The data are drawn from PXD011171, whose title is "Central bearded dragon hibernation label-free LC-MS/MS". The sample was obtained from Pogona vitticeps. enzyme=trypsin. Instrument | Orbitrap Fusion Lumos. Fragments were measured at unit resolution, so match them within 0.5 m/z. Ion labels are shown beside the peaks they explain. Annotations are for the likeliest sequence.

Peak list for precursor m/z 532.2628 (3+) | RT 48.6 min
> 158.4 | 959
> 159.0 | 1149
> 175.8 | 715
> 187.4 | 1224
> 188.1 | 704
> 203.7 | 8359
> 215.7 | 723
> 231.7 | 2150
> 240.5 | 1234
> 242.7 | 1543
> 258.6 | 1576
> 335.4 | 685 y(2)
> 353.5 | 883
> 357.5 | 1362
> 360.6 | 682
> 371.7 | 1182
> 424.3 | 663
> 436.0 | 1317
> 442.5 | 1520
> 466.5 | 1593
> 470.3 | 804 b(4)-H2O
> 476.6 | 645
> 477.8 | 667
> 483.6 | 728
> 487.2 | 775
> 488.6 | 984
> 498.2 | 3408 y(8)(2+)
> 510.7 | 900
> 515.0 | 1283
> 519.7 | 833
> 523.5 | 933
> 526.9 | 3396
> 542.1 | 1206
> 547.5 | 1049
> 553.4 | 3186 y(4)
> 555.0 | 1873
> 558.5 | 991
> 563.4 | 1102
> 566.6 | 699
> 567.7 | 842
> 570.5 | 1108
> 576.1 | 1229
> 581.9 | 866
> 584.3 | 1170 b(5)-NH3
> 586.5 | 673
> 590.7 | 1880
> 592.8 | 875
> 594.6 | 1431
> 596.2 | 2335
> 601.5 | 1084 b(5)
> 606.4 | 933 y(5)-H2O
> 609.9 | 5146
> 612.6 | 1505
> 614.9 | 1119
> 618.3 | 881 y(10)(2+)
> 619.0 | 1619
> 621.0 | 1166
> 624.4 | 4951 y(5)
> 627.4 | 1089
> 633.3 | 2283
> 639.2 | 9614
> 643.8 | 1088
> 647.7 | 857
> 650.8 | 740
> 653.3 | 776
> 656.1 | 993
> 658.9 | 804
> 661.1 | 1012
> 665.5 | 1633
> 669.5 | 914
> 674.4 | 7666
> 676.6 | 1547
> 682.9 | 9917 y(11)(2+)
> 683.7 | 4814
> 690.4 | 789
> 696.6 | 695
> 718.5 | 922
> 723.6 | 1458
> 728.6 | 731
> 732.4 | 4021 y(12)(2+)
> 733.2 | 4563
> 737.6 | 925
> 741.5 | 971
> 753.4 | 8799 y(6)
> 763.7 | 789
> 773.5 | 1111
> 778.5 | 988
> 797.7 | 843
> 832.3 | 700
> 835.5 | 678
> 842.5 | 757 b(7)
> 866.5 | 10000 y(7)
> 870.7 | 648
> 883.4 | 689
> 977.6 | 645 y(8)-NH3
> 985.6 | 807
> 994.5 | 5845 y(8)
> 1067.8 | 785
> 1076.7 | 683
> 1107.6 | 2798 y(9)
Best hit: MVEQLKIEASMC(cam)R
Confidence in the match: 0.99
PTMs: carbamidomethylation on C12; Calculated monoisotopic mass: 1593.7677 Da; Mass error: -0.7 ppm; Intensity explained: 32%; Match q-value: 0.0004; Protein: Guanine nucleotide-binding protein subunit gamma (GNG3, A0A6J0TZN0); Location: 19-31; Species: Pogona vitticeps; Observed mass: 1593.767 Da; Residues the ladder does not order: S10-M11, C12-R13